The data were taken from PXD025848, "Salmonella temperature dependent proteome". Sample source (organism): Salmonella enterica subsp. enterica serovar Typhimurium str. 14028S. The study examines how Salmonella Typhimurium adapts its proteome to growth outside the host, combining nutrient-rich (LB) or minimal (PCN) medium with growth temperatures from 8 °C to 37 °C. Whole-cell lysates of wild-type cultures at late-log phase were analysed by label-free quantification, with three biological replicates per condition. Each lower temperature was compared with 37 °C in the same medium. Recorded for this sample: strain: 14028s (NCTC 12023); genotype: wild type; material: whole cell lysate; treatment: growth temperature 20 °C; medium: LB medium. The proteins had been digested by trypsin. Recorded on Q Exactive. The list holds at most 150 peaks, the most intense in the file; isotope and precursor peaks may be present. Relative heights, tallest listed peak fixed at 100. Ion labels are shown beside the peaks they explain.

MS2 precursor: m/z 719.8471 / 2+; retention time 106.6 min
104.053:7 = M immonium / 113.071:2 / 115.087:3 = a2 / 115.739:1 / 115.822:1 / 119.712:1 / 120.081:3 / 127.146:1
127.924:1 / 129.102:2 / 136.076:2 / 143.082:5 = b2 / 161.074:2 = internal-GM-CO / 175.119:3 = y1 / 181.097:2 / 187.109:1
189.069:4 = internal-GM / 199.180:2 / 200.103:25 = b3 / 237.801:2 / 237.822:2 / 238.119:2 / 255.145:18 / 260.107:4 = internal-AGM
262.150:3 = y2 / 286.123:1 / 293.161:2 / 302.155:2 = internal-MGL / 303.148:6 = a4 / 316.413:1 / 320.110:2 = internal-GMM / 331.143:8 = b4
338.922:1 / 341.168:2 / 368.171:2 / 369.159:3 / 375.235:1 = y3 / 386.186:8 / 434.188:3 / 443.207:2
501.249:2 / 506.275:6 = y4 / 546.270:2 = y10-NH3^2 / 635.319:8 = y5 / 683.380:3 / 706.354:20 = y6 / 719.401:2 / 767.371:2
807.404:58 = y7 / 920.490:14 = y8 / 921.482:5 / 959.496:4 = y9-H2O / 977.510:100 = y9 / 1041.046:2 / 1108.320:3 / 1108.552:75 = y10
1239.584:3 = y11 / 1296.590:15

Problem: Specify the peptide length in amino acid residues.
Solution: Residues: 14.

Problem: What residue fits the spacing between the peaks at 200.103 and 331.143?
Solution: That is a gap of 131.040, so it matches methionine (M) (residue mass 131.040).

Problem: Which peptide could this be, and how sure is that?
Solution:
1. AAGMMGLTAEMLSR, probability 0.99

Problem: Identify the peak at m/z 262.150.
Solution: The ion observed at m/z 262.150 is y2. It represents the last 2 residues (SR), charge 1+.

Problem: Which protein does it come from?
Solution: 3-ketoacyl-CoA thiolase (fadA, P0A2H7, Salmonella typhimurium), residues 143 to 156 (other genes whose proteins hold it: 2).

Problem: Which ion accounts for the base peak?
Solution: For m/z 977.510, the assignment is y9: the last 9 residues (GLTAEMLSR), charge 1+.

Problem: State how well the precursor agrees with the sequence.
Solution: A theoretical m/z of 719.8462 puts the error at +1.3 ppm.